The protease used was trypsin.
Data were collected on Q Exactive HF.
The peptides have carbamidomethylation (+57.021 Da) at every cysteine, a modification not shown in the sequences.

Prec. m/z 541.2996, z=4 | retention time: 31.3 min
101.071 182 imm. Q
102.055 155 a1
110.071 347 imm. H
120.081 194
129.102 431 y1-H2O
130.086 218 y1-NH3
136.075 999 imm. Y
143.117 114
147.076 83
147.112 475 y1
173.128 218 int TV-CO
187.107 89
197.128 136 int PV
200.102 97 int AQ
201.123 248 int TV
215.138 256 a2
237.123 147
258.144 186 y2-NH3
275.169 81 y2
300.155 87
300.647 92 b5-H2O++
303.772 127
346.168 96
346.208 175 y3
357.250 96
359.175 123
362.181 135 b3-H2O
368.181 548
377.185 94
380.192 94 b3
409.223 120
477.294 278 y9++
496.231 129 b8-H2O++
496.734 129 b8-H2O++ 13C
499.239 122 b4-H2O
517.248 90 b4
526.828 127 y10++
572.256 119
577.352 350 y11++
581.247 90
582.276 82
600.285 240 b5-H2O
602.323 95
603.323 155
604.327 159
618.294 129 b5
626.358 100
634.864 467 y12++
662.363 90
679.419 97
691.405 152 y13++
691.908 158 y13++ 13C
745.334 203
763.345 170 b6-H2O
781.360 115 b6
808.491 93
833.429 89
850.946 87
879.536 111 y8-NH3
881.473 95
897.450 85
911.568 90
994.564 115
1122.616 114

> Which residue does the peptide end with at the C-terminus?
K = lysine.

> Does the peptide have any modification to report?
None.

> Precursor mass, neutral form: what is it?
2161.169 Da = 4 × (m/z − 1.00728).

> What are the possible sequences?
ELHHTYLDTVGRPVVVAQK 0.99

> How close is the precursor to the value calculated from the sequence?
Against the calculated m/z of 541.2984, the error is +2.3 ppm.

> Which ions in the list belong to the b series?
b3, b4, b5 and b6.

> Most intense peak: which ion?
Ion: imm. Y. m/z: 136.075. Corresponds to the immonium ion of tyrosine.